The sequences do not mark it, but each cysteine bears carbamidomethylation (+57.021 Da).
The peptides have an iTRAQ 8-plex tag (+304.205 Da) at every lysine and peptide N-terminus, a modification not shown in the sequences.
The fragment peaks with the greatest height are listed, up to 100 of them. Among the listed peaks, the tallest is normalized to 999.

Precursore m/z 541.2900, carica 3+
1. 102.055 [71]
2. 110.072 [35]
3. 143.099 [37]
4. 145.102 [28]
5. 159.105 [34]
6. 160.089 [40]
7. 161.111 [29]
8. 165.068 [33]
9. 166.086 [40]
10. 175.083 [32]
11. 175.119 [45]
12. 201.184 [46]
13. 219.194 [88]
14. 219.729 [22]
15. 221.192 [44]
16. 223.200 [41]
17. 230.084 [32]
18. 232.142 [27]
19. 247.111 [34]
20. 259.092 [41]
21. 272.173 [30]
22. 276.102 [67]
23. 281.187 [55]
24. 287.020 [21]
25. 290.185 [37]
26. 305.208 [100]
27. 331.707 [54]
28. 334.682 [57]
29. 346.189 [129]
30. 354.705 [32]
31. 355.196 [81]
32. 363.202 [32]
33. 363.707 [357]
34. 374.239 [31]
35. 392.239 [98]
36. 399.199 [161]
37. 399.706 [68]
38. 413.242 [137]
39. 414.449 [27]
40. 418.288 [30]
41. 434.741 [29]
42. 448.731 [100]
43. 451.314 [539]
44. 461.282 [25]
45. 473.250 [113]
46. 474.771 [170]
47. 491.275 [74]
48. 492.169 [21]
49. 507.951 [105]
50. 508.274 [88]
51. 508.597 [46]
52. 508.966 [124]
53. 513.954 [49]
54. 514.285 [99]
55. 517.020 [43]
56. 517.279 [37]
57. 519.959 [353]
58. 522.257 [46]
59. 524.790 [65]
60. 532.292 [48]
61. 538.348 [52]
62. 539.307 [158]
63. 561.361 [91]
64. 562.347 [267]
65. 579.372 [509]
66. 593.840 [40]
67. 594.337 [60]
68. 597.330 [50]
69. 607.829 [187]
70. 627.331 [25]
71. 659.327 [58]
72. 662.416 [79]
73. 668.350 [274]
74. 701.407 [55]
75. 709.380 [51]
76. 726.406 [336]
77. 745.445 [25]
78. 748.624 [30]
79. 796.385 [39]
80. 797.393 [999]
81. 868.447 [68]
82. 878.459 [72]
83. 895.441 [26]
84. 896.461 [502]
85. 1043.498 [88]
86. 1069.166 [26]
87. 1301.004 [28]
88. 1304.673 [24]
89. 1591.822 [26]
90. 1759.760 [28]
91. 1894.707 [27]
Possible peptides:
1) SFEEVM(+15.99)QK, very high
Mods: oxidation on M6; Formula: C57[13C]14H116N16[15N]2O22S; Monoisotopic mass: 1620.8643 Da; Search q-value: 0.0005; Protein match: Carbamoyl-phosphate synthase (glutamine-hydrolyzing) (PTTT1_LOCUS19455, A0A8J9TBH4); Taxon: Phaeodactylum tricornutum; Stretches of unproven order: none
Annotated peaks:
mz,ion
102.055,E immonium
247.111,internal VM(+15.99)
259.092,internal EE
305.208,intact tag
331.707,y3-CH4SO^2
355.196,y3-NH3^2
363.707,y3^2
392.239,b1
413.242,y4^2
451.314,y1
519.959,precursor-CH4SO^3
539.307,b2
561.361,y2-H2O
562.347,y2-NH3
579.372,y2
668.350,b3
709.380,y3-NH3
726.406,y3
797.393,b4
896.461,b5
1043.498,b6

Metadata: Sample origin: Phaeodactylum tricornutum. Conditions of this sample: material: cells. Cleaved with trypsin. Instrument for these spectra: LTQ Orbitrap Velos.